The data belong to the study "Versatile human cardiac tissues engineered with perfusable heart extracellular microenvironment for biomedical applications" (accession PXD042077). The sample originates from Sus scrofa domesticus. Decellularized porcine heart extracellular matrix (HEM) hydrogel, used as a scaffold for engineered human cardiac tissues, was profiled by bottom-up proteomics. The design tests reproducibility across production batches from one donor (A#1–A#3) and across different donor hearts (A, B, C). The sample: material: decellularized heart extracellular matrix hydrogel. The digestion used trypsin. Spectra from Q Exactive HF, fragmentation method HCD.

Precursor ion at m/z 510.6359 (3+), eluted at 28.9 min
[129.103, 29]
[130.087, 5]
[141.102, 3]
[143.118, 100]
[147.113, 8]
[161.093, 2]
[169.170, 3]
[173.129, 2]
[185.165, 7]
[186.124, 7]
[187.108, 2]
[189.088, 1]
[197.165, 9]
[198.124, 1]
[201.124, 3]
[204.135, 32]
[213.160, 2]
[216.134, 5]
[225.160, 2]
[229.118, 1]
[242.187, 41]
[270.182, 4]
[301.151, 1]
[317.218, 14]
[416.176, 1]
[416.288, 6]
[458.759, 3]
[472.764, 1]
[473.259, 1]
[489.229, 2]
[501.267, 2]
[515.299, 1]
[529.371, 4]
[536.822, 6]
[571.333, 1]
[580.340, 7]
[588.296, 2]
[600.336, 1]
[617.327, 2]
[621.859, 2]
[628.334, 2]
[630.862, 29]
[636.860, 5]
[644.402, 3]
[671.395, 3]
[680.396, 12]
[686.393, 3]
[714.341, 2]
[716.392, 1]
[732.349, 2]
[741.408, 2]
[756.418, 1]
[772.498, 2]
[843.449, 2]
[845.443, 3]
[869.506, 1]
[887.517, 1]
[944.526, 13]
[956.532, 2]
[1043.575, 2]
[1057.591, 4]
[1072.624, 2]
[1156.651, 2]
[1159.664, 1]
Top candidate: (cam)-LVTSKGDKDIVIGK
Probability: 0.90
Mods: carbamidomethylation on the N-terminus | Chemical formula: C67H120N18O22 | Calculated mass: 1528.8825 Da | Precursor error: +2.2 ppm | Backbone bonds with an ion: 12 of 13 | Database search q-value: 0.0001 | Observed mass: 1528.886 Da | Order not shown by the fragments: K5-G6
Assignments: 147.113 y1 +K, 204.135 y2 +G, 317.218 y3 +I, 416.288 y4 +V, 529.371 y5 +I, 644.402 y6 +D, 772.498 y7 +K, 887.517 y8 +D, 536.822 y10^2 +KG, 1159.664 y11 +S, 580.340 y11^2, 630.862 y12^2 +T, 680.396 y13^2 +V, 270.182 b2 +(cam)-LV, 501.267 b9^2, 129.103 y1-H2O, 130.087 y1-NH3, 186.124 y2-H2O, 187.108 y2-NH3, 869.506 y8-H2O, 571.333 y11-H2O^2, 621.859 y12-H2O^2, 671.395 y13-H2O^2, 143.118 a1, 242.187 a2, 161.093 internal-TS-CO, 173.129 internal-VT-CO, 185.165 internal-IV-CO, 189.088 internal-TS, 198.124 internal-SK-H2O, 201.124 internal-VT, 213.160 internal-IV, 216.134 internal-SK, 229.118 internal-DI, 301.151 internal-KGD, 416.176 internal-GDKD